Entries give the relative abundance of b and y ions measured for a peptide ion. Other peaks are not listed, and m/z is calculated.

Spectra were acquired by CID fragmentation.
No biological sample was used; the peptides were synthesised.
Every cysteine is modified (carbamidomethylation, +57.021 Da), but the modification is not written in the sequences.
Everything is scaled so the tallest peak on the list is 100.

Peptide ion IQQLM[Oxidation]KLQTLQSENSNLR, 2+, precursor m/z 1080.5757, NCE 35
<peaks>
	1289.644 <100> y11
	1402.729 <83> y12
	1161.586 <75> y10
	819.396 <67> y7
	947.454 <58> y8
	1060.538 <42> y9
	603.321 <33> y5
	1530.823 <33> y13
	871.507 <25> b7
	960.004 <25> y16^2
	999.566 <25> b8
	732.363 <17> y6
	1213.697 <17> b10
	1341.756 <17> b11
	1557.830 <17> b13
	1677.859 <17> y14
	489.278 <8> y4
	895.975 <8> y15^2
</peaks>

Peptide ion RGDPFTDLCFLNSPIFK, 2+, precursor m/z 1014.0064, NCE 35
<peaks>
	1698.856 <100> y14
	789.353 <70> b7
	329.157 <59> b3
	1238.660 <52> y10
	1322.620 <37> b11
	1523.695 <36> b13
	1436.663 <28> b12
	504.318 <24> y4
	1209.536 <20> b10
	1062.467 <16> b9
	1733.832 <16> b15
	762.351 <15> b13^2
	902.437 <15> b8
	818.477 <13> y7
	591.350 <12> y5
	705.393 <11> y6
	965.545 <10> y8
	867.419 <8> b15^2
	1125.576 <8> y9
	1353.687 <7> y11
	1880.900 <7> b16
	294.181 <6> y2
	573.278 <6> b5
	605.271 <6> b10^2
	940.954 <6> b16^2
	661.814 <4> b11^2
	849.932 <4> y14^2
	674.326 <3> b6
	801.405 <3> y13^2
	810.877 <3> b14^2
	1454.735 <3> y12
	718.835 <2> b12^2
	426.210 <1> b4
	531.737 <1> b9^2
	563.292 <1> y9^2
	727.871 <1> y12^2
	907.445 <1> y15^2
	935.956 <1> y16^2
	1813.883 <1> y15
</peaks>

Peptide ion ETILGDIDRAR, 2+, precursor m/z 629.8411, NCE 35
<peaks>
	402.257 <100> y3
	565.320 <84> y10^2
	315.688 <54> y5^2
	246.156 <25> y2
	458.254 <20> y8^2
	514.796 <20> y9^2
	742.398 <19> b7
	857.425 <13> b8
	1084.563 <13> b10
	344.182 <12> b3
	514.287 <12> b5
	802.417 <12> y7
	457.266 <10> b4
	373.201 <9> y6^2
	401.712 <7> y7^2
	915.501 <5> y8
	1013.526 <5> b9
	231.098 <4> b2
	745.395 <4> y6
	517.284 <3> y4
</peaks>

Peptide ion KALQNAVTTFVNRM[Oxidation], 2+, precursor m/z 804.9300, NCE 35
<peaks>
	884.429 <100> y7
	722.407 <67> b13^2
	983.498 <61> y8
	783.382 <48> y6
	725.430 <45> b7
	1168.578 <45> y10
	1054.535 <36> y9
	682.334 <30> y5
	535.266 <20> y4
	1296.636 <19> y11
	436.197 <17> y3
	537.801 <14> b10^2
	626.362 <14> b6
	1173.663 <14> b11
	1074.594 <12> b10
	826.478 <11> b8
	927.526 <11> b9
	1480.758 <11> y13
	1409.721 <9> y12
	313.223 <8> b3
	740.882 <8> y13^2
	441.282 <6> b4
	555.325 <6> b5
	705.364 <5> y12^2
	322.154 <3> y2
	442.718 <3> y7^2
	492.253 <3> y8^2
	527.771 <3> y9^2
	648.822 <3> y11^2
	1287.706 <3> b12
	413.743 <2> b8^2
	1443.807 <2> b13
</peaks>

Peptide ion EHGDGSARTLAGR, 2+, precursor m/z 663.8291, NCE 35
<peaks>
	444.754 <100> y9^2
	599.308 <77> y12^2
	888.501 <20> y9
	439.157 <9> b4
	517.309 <5> y5
	530.778 <5> y11^2
	1152.539 <3> b12
	267.109 <2> b2
	416.262 <2> y4
	502.268 <2> y10^2
</peaks>

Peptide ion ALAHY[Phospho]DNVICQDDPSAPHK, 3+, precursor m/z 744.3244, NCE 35
<peaks>
	964.392 <100> b8
	636.346 <98> y6
	1077.476 <94> b9
	577.748 <59> y10^2
	866.400 <49> y8
	1154.490 <45> y10
	1042.930 <40> b18^2
	381.224 <39> y3
	798.313 <32> b13^2
	683.286 <29> b11^2
	994.459 <25> y9
	482.700 <24> b8^2
	318.631 <20> b5^2
	865.324 <20> b7
	634.290 <16> y11^2
	683.825 <16> y12^2
	539.294 <14> y5
	619.257 <13> b10^2
	751.373 <12> y7
	925.874 <11> b16^2
	1237.507 <11> b10
	1595.712 <10> y14
	376.144 <8> b6^2
	1023.922 <7> y17^2
	988.404 <6> y16^2
	452.262 <5> y4
	497.733 <5> y9^2
	919.874 <5> y15^2
	1080.464 <5> y18^2
	1267.574 <5> y11
	433.166 <4> b7^2
	890.356 <4> b15^2
	974.401 <4> b17^2
	1480.685 <4> y13
	393.224 <3> b4
	433.704 <3> y8^2
	256.166 <2> b3
	284.172 <2> y2
	846.840 <2> b14^2
	226.634 <1> y4^2
	1365.566 <1> b11
	1366.642 <1> y12
</peaks>